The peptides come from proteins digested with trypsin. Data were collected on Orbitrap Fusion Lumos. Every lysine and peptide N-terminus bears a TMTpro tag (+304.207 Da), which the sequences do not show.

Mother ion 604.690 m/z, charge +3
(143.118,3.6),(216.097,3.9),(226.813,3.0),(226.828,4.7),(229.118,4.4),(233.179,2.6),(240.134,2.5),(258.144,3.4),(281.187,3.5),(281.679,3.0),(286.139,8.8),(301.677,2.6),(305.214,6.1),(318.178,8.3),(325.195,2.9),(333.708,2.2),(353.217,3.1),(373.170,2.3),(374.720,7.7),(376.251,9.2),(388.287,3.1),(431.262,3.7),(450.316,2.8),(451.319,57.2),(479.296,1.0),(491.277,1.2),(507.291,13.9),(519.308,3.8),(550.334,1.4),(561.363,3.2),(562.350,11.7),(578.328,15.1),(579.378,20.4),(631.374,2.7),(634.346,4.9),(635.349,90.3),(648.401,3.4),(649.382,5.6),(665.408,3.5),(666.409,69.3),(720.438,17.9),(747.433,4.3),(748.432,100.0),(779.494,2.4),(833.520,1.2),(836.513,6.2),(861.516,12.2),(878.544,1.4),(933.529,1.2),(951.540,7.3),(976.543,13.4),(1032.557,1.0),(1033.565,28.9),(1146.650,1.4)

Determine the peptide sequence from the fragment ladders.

The precursor's neutral mass is 1811.048 Da, given m/z 604.690 and charge 3+.

In the y series, reading runs from the C-terminus and begins at water plus a proton (19.018):
y1 451.319: +432.301 = K(+304.21)
y2 579.378: +128.059 = Q
y3 666.409: +87.031 = S
y4 779.494: +113.085 = L/I
y5 836.513: +57.019 = G
y6 951.540: +115.027 = D
Step from the last y ion to MH+: 860.52 = a gap that this step does not resolve

b ladder (N-terminus first), start = proton (1.007):
b1 376.251: +375.244 = A with the terminal +304.21
b2 507.291: +131.040 = M
b3 578.328: +71.037 = A
b4 635.349: +57.021 = G
b5 748.432: +113.083 = L/I
b6 861.516: +113.084 = L/I
b7 976.543: +115.027 = D
b8 1033.565: +57.022 = G
b9 1146.650: +113.085 = L/I
End of the b ladder to MH+ - H2O: 647.39 = a gap that this step does not resolve

matched_peptide = AMAGLIDGISQK; calculated_mass = 1811.047 Da. The steps do not tell L from I, so the letters chosen there are not shown by the ladders.

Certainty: 0.99
Fragment annotation: 216.097: internal SQ | 229.118: internal ID | 240.134: internal GIS-H2O | 258.144: internal GIS | 281.679: y2-NH3++ | 286.139: internal IDG | 305.214: tag ion | 325.195: y3-NH3++ | 333.708: y3++ | 373.170: internal DGIS | 376.251: b1 | 451.319: y1 | 479.296: a2 | 507.291: b2 | 550.334: a3 | 561.363: y2-H2O | 562.350: y2-NH3 | 578.328: b3 | 579.378: y2 | 635.349: b4 | 648.401: y3-H2O | 649.382: y3-NH3 | 666.409: y3 | 720.438: a5 | 748.432: b5 | 779.494: y4 | 833.520: a6 | 836.513: y5 | 861.516: b6 | 933.529: y6-H2O | 951.540: y6 | 976.543: b7 | 1033.565: b8 | 1146.650: b9